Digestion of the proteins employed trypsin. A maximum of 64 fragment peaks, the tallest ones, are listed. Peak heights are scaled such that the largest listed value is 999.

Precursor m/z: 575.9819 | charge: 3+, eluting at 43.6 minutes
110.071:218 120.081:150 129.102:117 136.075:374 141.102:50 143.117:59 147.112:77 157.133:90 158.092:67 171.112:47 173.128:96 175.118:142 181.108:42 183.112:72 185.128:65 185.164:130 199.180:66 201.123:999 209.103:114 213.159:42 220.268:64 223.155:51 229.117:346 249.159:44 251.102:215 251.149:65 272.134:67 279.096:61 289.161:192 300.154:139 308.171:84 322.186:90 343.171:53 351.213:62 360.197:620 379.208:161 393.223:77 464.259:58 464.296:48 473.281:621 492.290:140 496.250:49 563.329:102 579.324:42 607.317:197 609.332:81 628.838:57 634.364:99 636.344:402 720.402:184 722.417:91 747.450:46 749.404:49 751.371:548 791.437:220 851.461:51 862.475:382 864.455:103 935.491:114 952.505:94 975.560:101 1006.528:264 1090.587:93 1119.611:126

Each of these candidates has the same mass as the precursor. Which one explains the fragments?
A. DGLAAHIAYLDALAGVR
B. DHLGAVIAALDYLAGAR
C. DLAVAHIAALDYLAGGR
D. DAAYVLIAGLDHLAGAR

Choose C, DLAVAHIAALDYLAGGR. In terms of matched b and y ions, the counts are 2 for A, 1 for B, 20 for C and 1 for D.

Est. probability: 99%
Assigned peaks:
201.123  a_2+
473.281  y_5+
360.197  y_4+
751.371  y_7+
636.344  y_6+
862.475  b_9+
136.075  imm(Y)
229.117  b_2+
1006.528  y_10+
791.437  b_8+
110.071  imm(H)
251.102  DY-CO internal
607.317  b_6+
289.161  y_3+
720.402  b_7+
379.208  AVAH internal
175.118  y_1+
300.154  b_3+
1119.611  y_11+
209.103  AH internal
935.491  y_9+
864.455  y_8+
975.560  b_10+
1090.587  b_11+
157.133  LA-CO internal
322.186  AHI internal
308.171  VAH internal
393.223  AHIA internal
158.092  y_1-NH3+
272.134  y_3-NH3+
185.128  LA internal
251.149  HI internal
279.096  DY internal
143.117  AV-CO internal
628.838  y_12++
343.171  y_4-NH3+
223.155  HI-CO internal
749.404  y_15++
171.112  AV internal
579.324  a_6+
181.108  AH-CO internal